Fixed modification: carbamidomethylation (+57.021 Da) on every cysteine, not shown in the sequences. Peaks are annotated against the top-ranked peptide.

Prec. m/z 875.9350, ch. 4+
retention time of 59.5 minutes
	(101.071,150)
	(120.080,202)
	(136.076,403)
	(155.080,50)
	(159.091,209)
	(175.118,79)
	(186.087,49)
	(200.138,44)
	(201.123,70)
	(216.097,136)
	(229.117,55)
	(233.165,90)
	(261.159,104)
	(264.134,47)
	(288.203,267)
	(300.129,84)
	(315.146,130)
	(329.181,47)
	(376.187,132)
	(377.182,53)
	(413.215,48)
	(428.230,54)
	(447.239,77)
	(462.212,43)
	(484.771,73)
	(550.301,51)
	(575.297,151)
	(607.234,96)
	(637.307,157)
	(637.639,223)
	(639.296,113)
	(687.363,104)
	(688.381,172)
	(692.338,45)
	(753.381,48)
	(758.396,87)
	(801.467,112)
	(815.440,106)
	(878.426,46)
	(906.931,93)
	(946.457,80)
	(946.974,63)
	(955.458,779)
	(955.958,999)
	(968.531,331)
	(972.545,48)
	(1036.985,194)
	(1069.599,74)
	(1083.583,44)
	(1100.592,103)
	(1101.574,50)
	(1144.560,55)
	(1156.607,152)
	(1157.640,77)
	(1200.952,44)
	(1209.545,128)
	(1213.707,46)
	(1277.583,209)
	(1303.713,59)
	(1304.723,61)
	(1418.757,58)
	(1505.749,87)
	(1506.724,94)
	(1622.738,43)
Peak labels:
175.118: y1
288.203: y2
550.301: y4
687.363: y5
758.396: y6
968.531: y8
484.771: y8++
1156.607: y10
1505.749: y13
753.381: y13++
878.426: y15++
906.931: y16++
955.458: y17++
637.307: y17+++
1036.985: y18++
261.159: b2
447.239: b3
575.297: b4
688.381: b5
801.467: b6
972.545: b8
1100.592: b9
946.457: y17-H2O++
233.165: a2
155.080: PG internal
186.087: GQ internal
201.123: LS internal
216.097: SQ internal
229.117: DL internal
300.129: NGQ internal
315.146: WQ internal
329.181: QLS internal
376.187: FDL internal
413.215: LNGQ internal
428.230: WQI internal
462.212: FWQ internal
607.234: PGSYSD internal
101.071: imm Q
120.080: imm F
136.076: imm Y
159.091: imm W
637.639: y17+++ M+1
955.958: y17++ M+1
Shortlist:
1. LFWQILNGQLSQYPGSYSDFSTPLAHFDLR [firm, 99%]
Precursor mass error: -2.6 ppm
Backbone bonds with an ion: 19 of 29
Protein match: Thyroglobulin (TG, P01266)
Location: 867-896
Organism: Homo sapiens

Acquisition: The sample was prepared from Homo sapiens. Fragmented using HCD.